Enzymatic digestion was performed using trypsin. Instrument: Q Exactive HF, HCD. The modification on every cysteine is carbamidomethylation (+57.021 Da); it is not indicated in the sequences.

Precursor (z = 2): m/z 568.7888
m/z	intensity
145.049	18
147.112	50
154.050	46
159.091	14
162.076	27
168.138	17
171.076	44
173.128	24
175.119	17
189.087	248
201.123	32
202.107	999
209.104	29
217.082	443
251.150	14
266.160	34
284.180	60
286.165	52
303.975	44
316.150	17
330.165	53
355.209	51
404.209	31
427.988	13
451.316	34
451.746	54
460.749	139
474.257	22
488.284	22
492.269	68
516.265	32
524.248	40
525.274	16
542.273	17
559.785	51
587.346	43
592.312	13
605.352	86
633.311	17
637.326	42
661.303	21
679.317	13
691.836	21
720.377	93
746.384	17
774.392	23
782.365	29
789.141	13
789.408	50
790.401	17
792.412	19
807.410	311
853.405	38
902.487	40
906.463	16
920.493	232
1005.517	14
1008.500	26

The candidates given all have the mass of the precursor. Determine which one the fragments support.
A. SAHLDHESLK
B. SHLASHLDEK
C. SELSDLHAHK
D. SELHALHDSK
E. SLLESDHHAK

The peptide is SELSDLHAHK (C).

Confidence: 99%
Labelled peaks:
m/z 147.112: y1
m/z 173.128: LS-28 internal
m/z 189.087: a2
m/z 201.123: LS internal
m/z 209.104: HA internal
m/z 217.082: b2
m/z 251.150: LH internal
m/z 266.160: y2-18
m/z 316.150: LSD internal
m/z 330.165: b3
m/z 355.209: y3
m/z 404.209: y7^2+
m/z 451.746: y8-18^2+
m/z 460.749: y8^2+
m/z 474.257: y4-18
m/z 492.269: y4
m/z 516.265: y9-18^2+
m/z 525.274: y9^2+
m/z 559.785: precursor-18^2+
m/z 605.352: y5
m/z 720.377: y6
m/z 782.365: b7
m/z 807.410: y7
m/z 853.405: b8
m/z 902.487: y8-18
m/z 920.493: y8